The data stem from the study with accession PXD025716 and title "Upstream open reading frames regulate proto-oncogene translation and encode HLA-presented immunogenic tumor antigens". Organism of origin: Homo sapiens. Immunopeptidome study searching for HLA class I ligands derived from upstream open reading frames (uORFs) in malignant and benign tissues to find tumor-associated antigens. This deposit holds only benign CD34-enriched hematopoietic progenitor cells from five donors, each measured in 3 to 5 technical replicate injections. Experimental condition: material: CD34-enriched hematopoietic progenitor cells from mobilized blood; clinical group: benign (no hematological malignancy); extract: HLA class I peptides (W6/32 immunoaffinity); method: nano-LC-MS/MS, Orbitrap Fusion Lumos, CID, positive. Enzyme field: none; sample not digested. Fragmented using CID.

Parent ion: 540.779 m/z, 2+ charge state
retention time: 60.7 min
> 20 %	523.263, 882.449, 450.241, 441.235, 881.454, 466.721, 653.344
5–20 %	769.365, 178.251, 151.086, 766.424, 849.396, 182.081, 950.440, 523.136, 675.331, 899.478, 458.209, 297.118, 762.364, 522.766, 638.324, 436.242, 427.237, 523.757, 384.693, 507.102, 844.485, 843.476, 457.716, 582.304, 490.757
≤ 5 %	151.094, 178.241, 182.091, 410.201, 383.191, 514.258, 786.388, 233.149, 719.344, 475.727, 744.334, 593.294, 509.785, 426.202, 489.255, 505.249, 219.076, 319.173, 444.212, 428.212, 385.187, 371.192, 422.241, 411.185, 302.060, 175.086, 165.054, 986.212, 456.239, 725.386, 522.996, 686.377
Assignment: QADIARMLY (99%)
Modified residues: none | Elemental formula: C47H77N13O14S | Monoisotopic mass: 1079.5434 Da | Intensity explained: 45% | Cleavages seen: 7 of 8 | Organism: Homo sapiens | Neutral mass: 1079.543 Da | Residues the ladder does not order: Q1-A2
Annotated peaks: y1 182.08 | y3 426.20 | y4 582.30 | y5 653.34 | y6 766.42 | y7 881.45 | y7^2 441.24 | b4 428.21 | b7 786.39 | b8 899.48 | b8^2 450.24 | b2-H2O 182.09 | b3-H2O 297.12 | b4-H2O 410.20 | b4-NH3 411.19 | b6-NH3 638.32 | b6-H2O^2 319.17 | b7-NH3 769.37 | b7-H2O^2 384.69 | b7-NH3^2 385.19 | b8-NH3 882.45 | internal ADIA 371.19